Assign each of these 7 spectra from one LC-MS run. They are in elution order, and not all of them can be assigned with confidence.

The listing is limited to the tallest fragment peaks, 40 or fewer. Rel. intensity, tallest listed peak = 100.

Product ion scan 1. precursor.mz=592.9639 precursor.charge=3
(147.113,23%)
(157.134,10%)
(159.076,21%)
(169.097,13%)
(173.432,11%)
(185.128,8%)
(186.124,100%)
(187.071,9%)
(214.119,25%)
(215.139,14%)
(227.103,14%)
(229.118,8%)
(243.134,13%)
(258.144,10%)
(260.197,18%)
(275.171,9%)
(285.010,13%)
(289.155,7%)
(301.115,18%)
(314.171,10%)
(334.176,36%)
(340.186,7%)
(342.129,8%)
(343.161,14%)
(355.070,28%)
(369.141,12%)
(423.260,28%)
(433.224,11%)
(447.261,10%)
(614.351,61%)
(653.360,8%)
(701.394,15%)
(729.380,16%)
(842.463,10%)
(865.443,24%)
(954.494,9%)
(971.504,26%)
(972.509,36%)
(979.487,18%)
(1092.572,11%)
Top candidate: DANAALEINPDSAKGYK
Confidence in the match: good
Elemental formula: C76H121N21O28 | Error: +0.5 ppm | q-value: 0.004 | Order not shown by the fragments: D1-A2, A4-E7, P10-D11, S12-Y16
Peak annotations: 147.113 (y1), 159.076 (a2), 187.071 (b2), 301.115 (b3), 433.224 (y8^2), 653.360 (y6), 865.443 (y8), 979.487 (y9), 1092.572 (y10)

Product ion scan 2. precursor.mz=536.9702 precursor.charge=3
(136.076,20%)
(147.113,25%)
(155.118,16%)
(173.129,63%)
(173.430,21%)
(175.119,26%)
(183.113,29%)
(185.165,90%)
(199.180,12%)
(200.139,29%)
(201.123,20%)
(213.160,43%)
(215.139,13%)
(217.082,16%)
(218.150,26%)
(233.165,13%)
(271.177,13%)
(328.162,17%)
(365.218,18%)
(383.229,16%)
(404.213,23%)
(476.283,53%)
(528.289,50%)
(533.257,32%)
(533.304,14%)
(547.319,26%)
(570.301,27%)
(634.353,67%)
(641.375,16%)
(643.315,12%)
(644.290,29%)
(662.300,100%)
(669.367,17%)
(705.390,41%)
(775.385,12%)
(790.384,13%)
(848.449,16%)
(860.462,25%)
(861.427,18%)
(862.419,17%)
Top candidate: IKYIGLSEASASTIR
Confidence in the match: tentative
Other candidates: IKYIGISEASASTIR [tentative]
The I/L forms fit the peaks equally well.
Peak annotations, taking the likeliest candidate: 136.076 (imm(Y)), 175.119 (y1), 271.177 (y2-17), 476.283 (y4), 547.319 (y5), 634.353 (y6), 705.390 (y7)

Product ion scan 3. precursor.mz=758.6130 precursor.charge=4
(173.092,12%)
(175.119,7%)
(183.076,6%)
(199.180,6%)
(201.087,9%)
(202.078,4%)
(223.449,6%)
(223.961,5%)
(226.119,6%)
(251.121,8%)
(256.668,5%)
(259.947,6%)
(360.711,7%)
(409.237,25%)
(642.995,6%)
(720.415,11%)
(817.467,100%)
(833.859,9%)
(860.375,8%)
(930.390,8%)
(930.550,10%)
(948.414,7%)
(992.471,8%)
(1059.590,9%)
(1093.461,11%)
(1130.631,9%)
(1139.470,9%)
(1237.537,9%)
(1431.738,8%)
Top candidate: EAADQSM(+15.99)KAYESATTTAEAELPPTHPIR
Confidence in the match: good
Elemental formula: C128H203N35O48S | Error: -0.4 ppm | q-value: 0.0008 | Order not shown by the fragments: E1-A2, A3-A9, Y10-E18, P23-I27
Peak annotations: 173.092 (a2), 175.119 (y1), 183.076 (b2-18), 201.087 (b2), 360.711 (y6^2), 409.237 (y7^2), 720.415 (y6), 817.467 (y7), 930.390 (b9-18), 930.550 (y8), 948.414 (b9), 1059.590 (y9), 1093.461 (b10-18), 1130.631 (y10)

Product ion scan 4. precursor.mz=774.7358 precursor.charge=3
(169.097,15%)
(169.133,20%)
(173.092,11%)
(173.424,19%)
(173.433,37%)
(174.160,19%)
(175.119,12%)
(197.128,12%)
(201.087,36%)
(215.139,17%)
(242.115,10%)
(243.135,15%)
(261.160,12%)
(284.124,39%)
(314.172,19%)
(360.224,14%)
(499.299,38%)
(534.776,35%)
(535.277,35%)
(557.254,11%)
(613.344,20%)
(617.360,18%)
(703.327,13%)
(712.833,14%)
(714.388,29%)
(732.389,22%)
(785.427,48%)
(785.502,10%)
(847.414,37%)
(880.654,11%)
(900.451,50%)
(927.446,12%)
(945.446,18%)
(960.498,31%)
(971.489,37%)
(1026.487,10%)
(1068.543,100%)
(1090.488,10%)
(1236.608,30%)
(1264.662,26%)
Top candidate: STATNVEIELPVPADATNPNIR
Confidence in the match: firm
Elemental formula: C99H164N28O36 | Error: -0.3 ppm | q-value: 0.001 | Order not shown by the fragments: S1-E7, I8-E9, P11-V12, P19-I21
Peak annotations: 169.097 (int(PA)), 169.133 (int(PV-28)), 173.092 (int(TA)), 175.119 (y1), 197.128 (int(PV)), 215.139 (int(EI-28)), 242.115 (b3-18), 243.135 (int(EI)), 284.124 (int(PAD)), 499.299 (y4), 534.776 (y10^2), 535.277 (y10^2+i), 557.254 (b6-17), 613.344 (y5), 703.327 (b7), 714.388 (y6), 785.427 (y7), 900.451 (y8), 927.446 (b9-18), 945.446 (b9), 971.489 (y9), 1068.543 (y10), 1264.662 (y12)

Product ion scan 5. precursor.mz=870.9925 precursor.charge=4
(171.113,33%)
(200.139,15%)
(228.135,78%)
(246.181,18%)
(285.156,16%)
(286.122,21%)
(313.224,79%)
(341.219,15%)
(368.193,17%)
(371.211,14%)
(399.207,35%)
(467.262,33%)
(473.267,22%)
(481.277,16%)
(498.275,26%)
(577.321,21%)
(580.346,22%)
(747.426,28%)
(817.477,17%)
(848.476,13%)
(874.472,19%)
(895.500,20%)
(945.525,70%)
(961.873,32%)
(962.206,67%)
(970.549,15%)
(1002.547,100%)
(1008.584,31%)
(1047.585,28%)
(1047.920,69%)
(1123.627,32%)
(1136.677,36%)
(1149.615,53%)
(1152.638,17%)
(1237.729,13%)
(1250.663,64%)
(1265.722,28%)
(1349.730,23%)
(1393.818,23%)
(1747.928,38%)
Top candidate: IGGIGTVPVGRVETGVLKPGMLVTFGPTGLTTEVK
Confidence in the match: good
Elemental formula: C157H266N40O46S | Error: -0.5 ppm | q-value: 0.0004 | Order not shown by the fragments: I1-G2, G5-V7, P8-E13, T14-K18, P19-L22, G29-L30, T31-E33, V34-K35
Peak annotations: 171.113 (b2), 200.139 (a3), 228.135 (b3), 246.181 (y2), 285.156 (int(GGIG)), 286.122 (int(PGM)), 313.224 (a4), 341.219 (b4), 399.207 (int(PGML)), 473.267 (y9^2), 481.277 (b6-18), 498.275 (int(PGMLV)), 577.321 (y5), 580.346 (b7-18), 747.426 (y7), 848.476 (y8), 874.472 (y17^2), 945.525 (y9), 961.873 (y28^3), 962.206 (y28^3+i), 1002.547 (y10), 1047.585 (y31^3), 1047.920 (y31^3+i), 1123.627 (y22^2), 1149.615 (y11), 1250.663 (y12), 1349.730 (y13), 1747.928 (y17)

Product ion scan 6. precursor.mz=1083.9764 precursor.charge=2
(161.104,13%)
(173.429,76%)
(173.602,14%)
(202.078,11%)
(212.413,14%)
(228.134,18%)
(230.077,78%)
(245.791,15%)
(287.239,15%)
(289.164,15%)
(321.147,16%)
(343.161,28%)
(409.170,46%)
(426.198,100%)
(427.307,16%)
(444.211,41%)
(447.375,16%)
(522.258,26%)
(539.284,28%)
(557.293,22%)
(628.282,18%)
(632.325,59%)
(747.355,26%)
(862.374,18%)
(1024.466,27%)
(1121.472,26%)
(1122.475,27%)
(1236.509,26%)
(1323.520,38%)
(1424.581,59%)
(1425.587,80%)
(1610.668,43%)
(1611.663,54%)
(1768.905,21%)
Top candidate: DNLTLWTSDMQDDAADDIK
Confidence in the match: firm
Elemental formula: C90H139N23O37S | Error: -1.9 ppm | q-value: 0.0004 | Order not shown by the fragments: D1-N2, M10-Q11, A14-K19
Peak annotations: 228.134 (int(NL)), 230.077 (b2), 343.161 (b3), 426.198 (b4-18), 444.211 (b4), 539.284 (b5-18), 557.293 (b5), 632.325 (y6), 747.355 (y7), 862.374 (y8), 1121.472 (y10), 1122.475 (y10+i), 1236.509 (y11), 1323.520 (y12), 1424.581 (y13), 1425.587 (y13+i), 1610.668 (y14), 1611.663 (y14+i)

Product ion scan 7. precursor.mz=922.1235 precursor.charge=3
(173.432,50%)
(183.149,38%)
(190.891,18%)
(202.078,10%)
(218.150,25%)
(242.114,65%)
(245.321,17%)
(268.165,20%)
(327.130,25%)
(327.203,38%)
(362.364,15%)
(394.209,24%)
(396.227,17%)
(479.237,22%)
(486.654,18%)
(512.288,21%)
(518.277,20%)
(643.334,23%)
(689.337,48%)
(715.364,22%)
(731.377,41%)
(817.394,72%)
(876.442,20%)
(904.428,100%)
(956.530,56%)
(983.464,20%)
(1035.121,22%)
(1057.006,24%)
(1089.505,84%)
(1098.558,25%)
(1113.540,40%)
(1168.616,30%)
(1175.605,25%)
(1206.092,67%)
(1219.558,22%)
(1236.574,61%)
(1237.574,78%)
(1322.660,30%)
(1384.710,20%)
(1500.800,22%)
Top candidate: SGPLGQIFRPDNFVFGQSGAGNNWAK
Confidence in the match: good
Elemental formula: C125H182N36O36 | Error: -1.1 ppm | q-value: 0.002 | Order not shown by the fragments: S1-P3, L4-R9, P10-D11, N12-F13, G16-Q17, G19-A20, G21-N22, N23-W24, A25-K26
Peak annotations: 218.150 (y2), 242.114 (b3), 268.165 (int(GPL)), 327.130 (int(PDN)), 394.209 (b5-18), 396.227 (int(PLGQ)), 518.277 (y4), 689.337 (y6), 715.364 (b13^2), 817.394 (y8), 904.428 (y9), 956.530 (b9), 1089.505 (y11), 1168.616 (b11), 1219.558 (y12-17), 1236.574 (y12), 1237.574 (y12+i)

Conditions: The proteins had been digested by trypsin. Measured on Orbitrap Fusion (HCD).